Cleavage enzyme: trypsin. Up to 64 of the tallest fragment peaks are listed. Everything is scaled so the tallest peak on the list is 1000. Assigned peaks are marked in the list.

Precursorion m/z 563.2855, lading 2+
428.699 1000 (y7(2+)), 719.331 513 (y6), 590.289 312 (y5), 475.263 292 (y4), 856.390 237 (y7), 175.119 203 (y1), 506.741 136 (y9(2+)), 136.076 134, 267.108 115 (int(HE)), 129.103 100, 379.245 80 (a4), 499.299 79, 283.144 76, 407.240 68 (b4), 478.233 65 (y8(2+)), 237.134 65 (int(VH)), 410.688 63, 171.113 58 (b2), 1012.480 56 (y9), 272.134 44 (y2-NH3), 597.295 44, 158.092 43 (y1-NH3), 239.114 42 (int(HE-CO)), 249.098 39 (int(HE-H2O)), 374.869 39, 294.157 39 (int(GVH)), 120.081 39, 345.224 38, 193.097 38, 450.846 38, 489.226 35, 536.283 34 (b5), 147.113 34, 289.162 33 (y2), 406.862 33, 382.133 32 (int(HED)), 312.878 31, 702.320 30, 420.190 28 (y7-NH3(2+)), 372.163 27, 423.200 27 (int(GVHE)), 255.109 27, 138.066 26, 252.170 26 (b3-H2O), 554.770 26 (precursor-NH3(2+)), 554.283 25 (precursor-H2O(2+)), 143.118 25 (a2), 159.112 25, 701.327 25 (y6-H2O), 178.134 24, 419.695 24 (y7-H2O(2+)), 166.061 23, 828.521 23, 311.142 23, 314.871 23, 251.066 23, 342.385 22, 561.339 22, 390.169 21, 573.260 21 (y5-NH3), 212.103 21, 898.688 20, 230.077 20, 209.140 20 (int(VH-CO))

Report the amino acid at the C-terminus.
Residue: arginine (R).

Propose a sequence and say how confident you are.
- LGVHEDSVNR | firm, 99%

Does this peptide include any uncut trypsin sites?
No site was missed.

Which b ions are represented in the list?
b2, b4 and b5.